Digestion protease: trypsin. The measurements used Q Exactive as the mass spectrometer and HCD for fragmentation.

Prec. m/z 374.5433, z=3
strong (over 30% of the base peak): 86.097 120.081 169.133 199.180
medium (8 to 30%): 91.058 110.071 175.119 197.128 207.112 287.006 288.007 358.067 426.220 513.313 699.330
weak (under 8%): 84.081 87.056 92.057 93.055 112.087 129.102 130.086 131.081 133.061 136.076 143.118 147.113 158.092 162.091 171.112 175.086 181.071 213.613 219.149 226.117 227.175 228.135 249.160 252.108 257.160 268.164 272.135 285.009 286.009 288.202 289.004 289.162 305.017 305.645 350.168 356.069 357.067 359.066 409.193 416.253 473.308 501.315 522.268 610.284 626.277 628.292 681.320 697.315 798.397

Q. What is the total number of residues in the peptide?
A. Residues: 9.

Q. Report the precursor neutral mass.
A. M = (m/z − 1.00728) × 3 = 1120.608 Da.

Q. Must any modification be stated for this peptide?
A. Yes - oxidation on W6.

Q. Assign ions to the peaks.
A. 175.119: y1 +R, 289.162: y2 +N, 426.220: y3 +H, 213.613: y3(2+), 628.292: y4 +W(+15.99), 699.330: y5 +A, 350.168: y5(2+), 798.397: y6 +V, 227.175: b2 +IL, 158.092: y1-NH3, 272.135: y2-NH3, 409.193: y3-NH3, 610.284: y4-H2O, 199.180: a2, 143.118: int. VA-CO, 169.133: int. PV-CO, 171.112: int. VA, 197.128: int. PV, 252.108: int. HN, 268.164: int. PVA, 86.097: imm(L/I), 87.056: imm(N), 110.071: imm(H), 112.087: imm(R-NH3)

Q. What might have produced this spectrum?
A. ILPVAW(+15.99)HNR
ID confidence: 0.90